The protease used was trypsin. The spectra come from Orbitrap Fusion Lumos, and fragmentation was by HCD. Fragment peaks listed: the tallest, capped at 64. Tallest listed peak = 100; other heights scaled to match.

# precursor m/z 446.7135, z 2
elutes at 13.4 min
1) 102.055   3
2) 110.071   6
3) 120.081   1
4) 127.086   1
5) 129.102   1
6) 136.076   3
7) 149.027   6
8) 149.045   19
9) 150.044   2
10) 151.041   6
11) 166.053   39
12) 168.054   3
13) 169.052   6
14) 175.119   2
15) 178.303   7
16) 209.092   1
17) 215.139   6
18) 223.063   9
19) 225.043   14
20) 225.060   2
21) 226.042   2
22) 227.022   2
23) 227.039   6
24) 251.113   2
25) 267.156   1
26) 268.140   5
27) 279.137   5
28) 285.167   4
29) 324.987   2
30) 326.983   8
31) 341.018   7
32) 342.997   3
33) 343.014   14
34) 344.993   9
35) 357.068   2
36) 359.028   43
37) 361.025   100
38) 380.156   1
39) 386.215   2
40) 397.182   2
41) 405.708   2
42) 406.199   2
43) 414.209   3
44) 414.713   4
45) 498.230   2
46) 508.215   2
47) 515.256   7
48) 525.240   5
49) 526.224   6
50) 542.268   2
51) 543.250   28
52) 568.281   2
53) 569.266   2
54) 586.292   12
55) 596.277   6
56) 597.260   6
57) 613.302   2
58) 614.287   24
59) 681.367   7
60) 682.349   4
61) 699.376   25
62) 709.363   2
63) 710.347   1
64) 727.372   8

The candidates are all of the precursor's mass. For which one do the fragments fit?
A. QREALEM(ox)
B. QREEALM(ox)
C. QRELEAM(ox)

QREEALM(ox) (B).

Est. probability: 99%
Explained peaks: 166.053 (y1), 279.137 (y2), 285.167 (b2), 414.209 (b3), 543.250 (b4), 614.287 (b5), 727.372 (b6), 215.139 (y2-CH4SO), 267.156 (b2-H2O), 268.140 (b2-NH3), 397.182 (b3-NH3), 525.240 (b4-H2O), 526.224 (b4-NH3), 596.277 (b5-H2O), 597.260 (b5-NH3), 709.363 (b6-H2O), 710.347 (b6-NH3), 386.215 (a3), 515.256 (a4), 586.292 (a5), 699.376 (a6), 414.713 (p-CH4SO++), 102.055 (imm. E)